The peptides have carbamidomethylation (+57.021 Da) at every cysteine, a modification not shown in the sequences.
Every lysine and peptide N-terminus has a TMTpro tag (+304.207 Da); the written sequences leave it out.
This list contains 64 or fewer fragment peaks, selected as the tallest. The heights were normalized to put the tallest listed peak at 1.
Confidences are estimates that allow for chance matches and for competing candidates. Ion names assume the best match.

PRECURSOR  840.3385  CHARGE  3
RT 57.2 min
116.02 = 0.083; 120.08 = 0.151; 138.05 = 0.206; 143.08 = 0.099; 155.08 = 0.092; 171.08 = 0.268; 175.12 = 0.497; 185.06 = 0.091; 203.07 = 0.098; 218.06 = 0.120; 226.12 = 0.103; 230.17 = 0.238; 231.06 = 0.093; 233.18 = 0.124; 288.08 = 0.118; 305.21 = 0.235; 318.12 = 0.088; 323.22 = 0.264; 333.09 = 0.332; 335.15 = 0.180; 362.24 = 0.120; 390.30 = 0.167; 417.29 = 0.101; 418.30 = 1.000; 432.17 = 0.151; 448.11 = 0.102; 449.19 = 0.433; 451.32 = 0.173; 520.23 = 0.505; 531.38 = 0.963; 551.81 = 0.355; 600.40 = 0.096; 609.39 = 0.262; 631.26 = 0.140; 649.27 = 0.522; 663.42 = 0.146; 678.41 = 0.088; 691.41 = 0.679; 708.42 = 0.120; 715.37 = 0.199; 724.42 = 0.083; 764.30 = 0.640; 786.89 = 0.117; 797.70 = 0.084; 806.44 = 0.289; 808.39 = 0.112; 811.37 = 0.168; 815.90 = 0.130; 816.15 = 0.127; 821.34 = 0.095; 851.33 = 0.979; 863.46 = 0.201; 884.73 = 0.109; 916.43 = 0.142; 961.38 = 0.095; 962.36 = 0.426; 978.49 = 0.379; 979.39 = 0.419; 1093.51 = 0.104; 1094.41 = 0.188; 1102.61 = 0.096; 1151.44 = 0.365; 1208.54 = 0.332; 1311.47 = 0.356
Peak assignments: [(418.30, "b1"), (851.33, "y7"), (531.38, "b2"), (691.41, "b3"), (764.30, "y6"), (649.27, "y5"), (520.23, "y4"), (175.12, "y1"), (449.19, "y3"), (962.36, "y8-NH3"), (979.39, "y8"), (978.49, "b6"), (1151.44, "y10"), (1311.47, "y11"), (333.09, "internal CN(deam)G"), (1208.54, "b8"), (806.44, "b4"), (305.21, "whole tag"), (863.46, "b5"), (1094.41, "y9"), (335.15, "y2"), (390.30, "a1"), (432.17, "y3-NH3"), (663.42, "a3"), (631.26, "y5-H2O"), (218.06, "internal CG"), (288.08, "internal N(deam)GD"), (1093.51, "b7"), (448.11, "internal CN(deam)GD"), (203.07, "internal SD"), (961.38, "y8-H2O"), (231.06, "internal DN(deam)"), (185.06, "internal SD-H2O"), (318.12, "y2-NH3")]
Putative peptide: LLCN(deam)GDN(deam)DCGDQSDEANCR - 99%
Chemical formula: C89[13C]7H152N28[15N]2O43S3 | Mass error: -1.2 ppm | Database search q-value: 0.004 | Observed mass: 2517.994 Da

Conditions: This sample is of Homo sapiens origin. Digestion was done with trypsin. Instrument: Orbitrap Exploris 480 (fragmentation by HCD).